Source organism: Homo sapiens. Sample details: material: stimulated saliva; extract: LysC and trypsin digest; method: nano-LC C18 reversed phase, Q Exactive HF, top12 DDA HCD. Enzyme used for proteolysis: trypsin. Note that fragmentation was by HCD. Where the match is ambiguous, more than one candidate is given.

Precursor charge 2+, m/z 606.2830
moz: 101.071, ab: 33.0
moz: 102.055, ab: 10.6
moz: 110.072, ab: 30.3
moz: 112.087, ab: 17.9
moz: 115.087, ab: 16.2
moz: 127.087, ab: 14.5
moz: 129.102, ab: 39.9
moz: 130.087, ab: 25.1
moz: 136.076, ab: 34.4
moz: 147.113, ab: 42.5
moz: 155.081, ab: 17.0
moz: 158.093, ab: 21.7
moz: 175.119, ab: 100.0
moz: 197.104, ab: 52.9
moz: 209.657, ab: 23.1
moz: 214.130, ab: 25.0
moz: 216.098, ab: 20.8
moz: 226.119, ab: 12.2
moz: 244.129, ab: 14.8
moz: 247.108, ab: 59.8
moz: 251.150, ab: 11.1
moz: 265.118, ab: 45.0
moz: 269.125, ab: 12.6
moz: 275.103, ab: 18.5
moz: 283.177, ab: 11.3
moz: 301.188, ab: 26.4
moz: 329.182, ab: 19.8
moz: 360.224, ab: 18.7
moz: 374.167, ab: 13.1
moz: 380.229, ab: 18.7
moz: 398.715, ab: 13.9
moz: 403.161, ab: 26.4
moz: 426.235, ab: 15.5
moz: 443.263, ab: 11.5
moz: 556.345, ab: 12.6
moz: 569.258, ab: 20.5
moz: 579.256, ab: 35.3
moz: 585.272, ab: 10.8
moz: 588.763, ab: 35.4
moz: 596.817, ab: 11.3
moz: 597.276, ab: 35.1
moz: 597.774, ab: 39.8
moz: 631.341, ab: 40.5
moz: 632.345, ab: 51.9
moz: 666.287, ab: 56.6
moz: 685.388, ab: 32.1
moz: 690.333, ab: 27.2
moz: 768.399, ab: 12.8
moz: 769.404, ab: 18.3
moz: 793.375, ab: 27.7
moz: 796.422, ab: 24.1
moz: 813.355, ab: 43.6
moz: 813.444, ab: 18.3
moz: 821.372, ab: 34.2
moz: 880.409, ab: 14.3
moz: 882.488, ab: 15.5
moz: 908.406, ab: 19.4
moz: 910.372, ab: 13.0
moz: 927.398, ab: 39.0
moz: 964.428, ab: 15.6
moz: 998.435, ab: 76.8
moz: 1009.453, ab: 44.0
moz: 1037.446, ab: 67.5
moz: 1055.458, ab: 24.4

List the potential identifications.
GRANFSGMSER
Reliability: 99%

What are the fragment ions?
imm(E) = 102.055, imm(R-NH3) = 112.087, y1-NH3 = 158.093, y1 = 175.119, b2-NH3 = 197.104, b2 = 214.130, y3-NH3 = 374.167, y10-NH3^2 = 569.258, y5 = 579.256, precursor-H2O^2 = 597.276, precursor-NH3^2 = 597.774, y6 = 666.287, b7 = 690.333, a8 = 793.375, y7 = 813.355, b8 = 821.372, a9 = 880.409, b9 = 908.406, y8-NH3 = 910.372, y8 = 927.398, y9 = 998.435, a10 = 1009.453, b10 = 1037.446

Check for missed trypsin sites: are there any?
Uncut after R2; total 1.

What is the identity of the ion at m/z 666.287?
mz=666.287; ion=y6; description=the last 6 residues (SGMSER), charge 1+

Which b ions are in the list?
b2, b7, b8, b9 and b10.